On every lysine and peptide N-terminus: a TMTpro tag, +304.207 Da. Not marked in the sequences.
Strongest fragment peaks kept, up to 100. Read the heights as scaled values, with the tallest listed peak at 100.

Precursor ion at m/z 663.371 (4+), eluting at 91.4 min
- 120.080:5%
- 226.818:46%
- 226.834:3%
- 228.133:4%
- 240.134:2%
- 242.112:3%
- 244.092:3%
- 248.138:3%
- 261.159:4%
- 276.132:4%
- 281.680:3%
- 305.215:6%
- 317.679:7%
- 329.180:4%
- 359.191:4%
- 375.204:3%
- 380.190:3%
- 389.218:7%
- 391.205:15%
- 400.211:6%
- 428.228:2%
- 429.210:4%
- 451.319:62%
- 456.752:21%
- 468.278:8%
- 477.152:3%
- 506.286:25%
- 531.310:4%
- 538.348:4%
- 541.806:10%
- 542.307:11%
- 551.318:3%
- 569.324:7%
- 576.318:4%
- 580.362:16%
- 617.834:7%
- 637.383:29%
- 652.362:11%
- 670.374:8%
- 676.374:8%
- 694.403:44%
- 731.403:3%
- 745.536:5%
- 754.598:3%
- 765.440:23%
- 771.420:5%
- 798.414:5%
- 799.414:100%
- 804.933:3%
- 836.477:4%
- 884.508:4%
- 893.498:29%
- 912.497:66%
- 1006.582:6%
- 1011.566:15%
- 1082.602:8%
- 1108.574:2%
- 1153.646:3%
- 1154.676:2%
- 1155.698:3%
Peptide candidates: {"YTTEIVASTVQFLGAAGGEK": "high"}
Calculated mass: 2649.4511 Da
Matched intensity: 70%
Bond coverage: 16 of 19
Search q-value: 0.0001
Protein match: Single-stranded DNA-binding protein (ssb, Q6MMP4)
Location: 94-113
Organism: Bdellovibrio bacteriovorus
Observed mass: 2649.455 Da
Residues the ladder does not order: S8-Q11
Peak labels: y1 = 451.319; y2 = 580.362; y3 = 637.383; y4 = 694.403; y5 = 765.440; y6 = 836.477; y7 = 893.498; y8 = 1006.582; y9 = 1153.646; b1 = 468.278; b2 = 569.324; b3 = 670.374; b4 = 799.414; b5 = 912.497; b6 = 1011.566; b7 = 1082.602; y2-H2O(2+) = 281.680; b2-H2O = 551.318; b3-H2O = 652.362; a4 = 771.420; a5 = 884.508; int. VQ = 228.133; int. GGE = 244.092; int. QF-CO = 248.138; int. FL = 261.159; int. QF = 276.132; int. TVQ = 329.180; int. VAST = 359.191; int. VQF = 375.204; int. QFL = 389.218; imm. F = 120.080; whole tag = 305.215

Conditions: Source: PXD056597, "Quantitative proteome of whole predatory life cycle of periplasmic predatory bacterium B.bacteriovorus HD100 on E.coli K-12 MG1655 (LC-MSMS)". The biological material was derived from Bdellovibrio bacteriovorus HD100. Recorded for this sample: strain: HD100 and K-12 MG1655; material: cell pellet; genotype: wild type; medium: Ca/HEPES buffer. The proteins underwent trypsin digestion. What were the spectra measured on? Orbitrap Fusion Lumos.